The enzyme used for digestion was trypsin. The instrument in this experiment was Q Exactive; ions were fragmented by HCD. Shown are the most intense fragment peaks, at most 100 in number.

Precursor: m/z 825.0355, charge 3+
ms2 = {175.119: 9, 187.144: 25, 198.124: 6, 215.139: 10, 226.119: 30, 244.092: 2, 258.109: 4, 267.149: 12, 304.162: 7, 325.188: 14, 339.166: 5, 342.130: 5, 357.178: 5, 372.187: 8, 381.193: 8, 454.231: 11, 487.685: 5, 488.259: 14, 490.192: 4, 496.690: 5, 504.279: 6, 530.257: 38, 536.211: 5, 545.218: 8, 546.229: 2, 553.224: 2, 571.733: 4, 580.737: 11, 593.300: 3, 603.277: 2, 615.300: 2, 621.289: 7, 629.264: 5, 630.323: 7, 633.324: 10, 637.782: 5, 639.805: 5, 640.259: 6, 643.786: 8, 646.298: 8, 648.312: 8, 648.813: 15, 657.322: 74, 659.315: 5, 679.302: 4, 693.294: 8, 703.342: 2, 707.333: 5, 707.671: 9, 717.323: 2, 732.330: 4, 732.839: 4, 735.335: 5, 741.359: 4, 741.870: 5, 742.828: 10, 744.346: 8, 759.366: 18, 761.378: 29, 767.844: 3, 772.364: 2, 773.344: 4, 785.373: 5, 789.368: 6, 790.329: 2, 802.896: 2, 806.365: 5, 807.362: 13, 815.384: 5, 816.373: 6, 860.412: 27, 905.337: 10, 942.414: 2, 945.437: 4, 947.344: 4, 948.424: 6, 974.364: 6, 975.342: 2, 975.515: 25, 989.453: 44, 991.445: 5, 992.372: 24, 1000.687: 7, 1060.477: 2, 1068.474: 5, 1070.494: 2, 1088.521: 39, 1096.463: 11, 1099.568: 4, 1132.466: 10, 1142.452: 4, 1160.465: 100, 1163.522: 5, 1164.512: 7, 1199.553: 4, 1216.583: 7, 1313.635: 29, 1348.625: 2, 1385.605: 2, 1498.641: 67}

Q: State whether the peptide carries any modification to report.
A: Yes, specifically oxidation on M1.

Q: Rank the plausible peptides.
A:
- M(+15.99)AGQRDDDSPAPQVETTQPEER [firm, 99%]

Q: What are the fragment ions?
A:
m/z 175.119: y1+
m/z 304.162: y2+
m/z 530.257: y4+
m/z 759.366: y6+
m/z 860.412: y7+
m/z 989.453: y8+
m/z 1088.521: y9+
m/z 1216.583: y10+
m/z 1313.635: y11+
m/z 657.322: y11++
m/z 741.359: y13++
m/z 1163.522: y21++
m/z 905.337: b8+
m/z 992.372: b9+
m/z 496.690: b9++
m/z 545.218: b10++
m/z 1160.465: b11+
m/z 580.737: b11++
m/z 629.264: b12++
m/z 693.294: b13++
m/z 742.828: b14++
m/z 1199.553: y10-NH3+
m/z 648.312: y11-H2O++
m/z 648.813: y11-NH3++
m/z 948.424: y17-H2O++
m/z 974.364: b9-H2O+
m/z 975.342: b9-NH3+
m/z 487.685: b9-H2O++
m/z 536.211: b10-H2O++
m/z 1096.463: b11-CH4SO+
m/z 1142.452: b11-H2O+
m/z 571.733: b11-H2O++
m/z 1132.466: a11+
m/z 198.124: int(PQ-CO)
m/z 226.119: int(PQ)
m/z 325.188: int(PQV)
m/z 339.166: int(QVE-H2O)
m/z 357.178: int(QVE)
m/z 454.231: int(PQVE)